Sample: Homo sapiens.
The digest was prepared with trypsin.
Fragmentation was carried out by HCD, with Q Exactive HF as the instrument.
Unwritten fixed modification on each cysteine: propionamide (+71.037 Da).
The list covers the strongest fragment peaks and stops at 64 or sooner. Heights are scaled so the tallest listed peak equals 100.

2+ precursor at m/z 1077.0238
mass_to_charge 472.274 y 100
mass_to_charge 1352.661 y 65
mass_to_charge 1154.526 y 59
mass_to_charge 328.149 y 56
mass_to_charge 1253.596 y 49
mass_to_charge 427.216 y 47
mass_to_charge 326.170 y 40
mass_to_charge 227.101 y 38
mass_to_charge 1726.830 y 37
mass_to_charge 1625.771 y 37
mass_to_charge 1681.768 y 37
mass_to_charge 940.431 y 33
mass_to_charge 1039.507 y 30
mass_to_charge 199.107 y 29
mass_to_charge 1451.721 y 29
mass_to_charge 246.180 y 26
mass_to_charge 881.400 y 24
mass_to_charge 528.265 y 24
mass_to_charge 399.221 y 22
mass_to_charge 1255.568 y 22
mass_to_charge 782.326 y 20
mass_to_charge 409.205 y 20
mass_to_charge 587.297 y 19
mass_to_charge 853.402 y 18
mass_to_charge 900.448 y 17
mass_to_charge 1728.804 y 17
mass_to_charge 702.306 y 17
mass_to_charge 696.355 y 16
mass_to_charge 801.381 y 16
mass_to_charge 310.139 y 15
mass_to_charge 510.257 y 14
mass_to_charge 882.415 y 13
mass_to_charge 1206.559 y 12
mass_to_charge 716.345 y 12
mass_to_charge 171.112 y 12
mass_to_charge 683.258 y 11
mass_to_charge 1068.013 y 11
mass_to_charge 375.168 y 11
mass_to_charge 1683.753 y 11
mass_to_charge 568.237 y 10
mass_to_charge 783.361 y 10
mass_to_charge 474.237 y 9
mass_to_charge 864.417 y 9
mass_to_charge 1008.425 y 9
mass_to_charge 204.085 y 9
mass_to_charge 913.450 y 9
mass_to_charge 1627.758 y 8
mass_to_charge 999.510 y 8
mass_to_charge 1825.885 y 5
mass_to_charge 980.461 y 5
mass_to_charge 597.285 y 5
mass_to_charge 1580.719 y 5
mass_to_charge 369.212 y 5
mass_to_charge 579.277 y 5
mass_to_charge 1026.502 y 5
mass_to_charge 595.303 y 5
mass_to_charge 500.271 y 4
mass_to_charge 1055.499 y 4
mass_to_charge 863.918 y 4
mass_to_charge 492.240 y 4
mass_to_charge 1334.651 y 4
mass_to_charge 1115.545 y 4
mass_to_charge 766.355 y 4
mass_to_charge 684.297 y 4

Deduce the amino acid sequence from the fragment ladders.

For precursor m/z 1077.0238 and charge 2+: neutral mass 2152.033 Da.

y ions, from the C-terminus, starting at water plus a proton (19.018):
y2 246.180: +227.162 = a gap (could be K + V, in either order)
y4 472.274: +226.094 = a gap (could be E + P, in either order)
y5 587.297: +115.023 = D
y6 716.345: +129.048 = E
y7 853.402: +137.057 = H
y8 940.431: +87.029 = S
y9 1039.507: +99.076 = V
y10 1154.526: +115.019 = D
y11 1253.596: +99.070 = V
y12 1352.661: +99.065 = V
y13 1451.721: +99.060 = V
y14 1625.771: +174.050 = C(+71.04)
y15 1726.830: +101.059 = T
y16 1825.885: +99.055 = V
MH+ - last y ion: 327.16 = a stretch that the mass alone does not identify

b series read N-terminus first; origin at a proton (1.007):
b2 199.107: +198.100 = a gap (could be P + T, in either order)
b3 328.149: +129.042 = E
b4 427.216: +99.067 = V
b5 528.265: +101.049 = T
b6 702.306: +174.041 = C(+71.04)
b7 801.381: +99.075 = V
b8 900.448: +99.067 = V
b9 999.510: +99.062 = V
b(n) 1681.768: +682.258 = a stretch that the mass alone does not identify

Combined: (198.100 Da)EVTCVVVDVSHED(226.094 Da)(227.162 Da). These steps give only the mass of each gap.

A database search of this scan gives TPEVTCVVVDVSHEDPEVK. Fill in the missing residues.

198.100: TP, 198.100 by calculation
226.094: PE, 226.095 by calculation
227.162: VK, 227.163 by calculation
The whole peptide comes to 2152.036 Da, against 2152.033 measured.

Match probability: 99%
Fragment matches:
y(4) 472.274
y(12) 1352.661
y(10) 1154.526
b(3) 328.149
y(11) 1253.596
b(4) 427.216
internal PEV 326.170
internal PE 227.101
y(15) 1726.830
y(14) 1625.771
b(15) 1681.768
y(8) 940.431
y(9) 1039.507
b(2) 199.107
y(13) 1451.721
y(2) 246.180
b(5) 528.265
a(4) 399.221
b(4)-H2O 409.205
y(5) 587.297
y(7) 853.402
b(8) 900.448
b(6) 702.306
b(7) 801.381
b(3)-H2O 310.139
b(5)-H2O 510.257
y(6) 716.345
a(2) 171.112
precursor-H2O(2+) 1068.013
internal VTC 375.168
b(7)-H2O 783.361
internal VTCV 474.237
y(16)(2+) 913.450
b(9) 999.510
y(16) 1825.885
y(18)(2+) 1026.502
a(5) 500.271
y(15)(2+) 863.918
y(12)-H2O 1334.651
b(6)-H2O 684.297